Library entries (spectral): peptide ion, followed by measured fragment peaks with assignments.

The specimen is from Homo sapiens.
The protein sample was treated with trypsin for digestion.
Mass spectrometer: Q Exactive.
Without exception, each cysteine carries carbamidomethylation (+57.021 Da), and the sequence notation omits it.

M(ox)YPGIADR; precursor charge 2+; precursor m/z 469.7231
```
628.34 1.00 "y6+"
283.11 0.46 "a2+"
842.35 0.24
611.42 0.23
755.32 0.20
219.11 0.15
531.29 0.13 "y5+"
175.12 0.11 "y1+"
801.39 0.11
806.33 0.09
654.27 0.09
482.22 0.06
874.44 0.06
489.28 0.05
620.32 0.05
361.18 0.04 "y3+"
159.11 0.04
226.12 0.04
311.10 0.03 "b2+"
148.06 0.03
791.40 0.03 "y7+"
611.32 0.03
187.11 0.03
232.11 0.03
766.37 0.03
695.30 0.03
174.09 0.03
155.08 0.02 "int. PG"
202.08 0.02
335.12 0.02
252.11 0.02
244.16 0.02
474.27 0.02 "y4+"
451.15 0.02
827.46 0.02
268.16 0.02 "int. PGI"
586.31 0.02
454.23 0.02 "int. PGIAD"
824.34 0.02
714.39 0.02
610.33 0.02 "y6-H2O+"
739.52 0.01
344.16 0.01 "y3-NH3+"
191.08 0.01
787.30 0.01
147.11 0.01
667.31 0.01
171.11 0.01 "int. GI"
270.14 0.01
320.71 0.01
148.04 0.01
526.81 0.01
313.15 0.01
658.26 0.01
415.17 0.01
```
Assignment confidence: 99%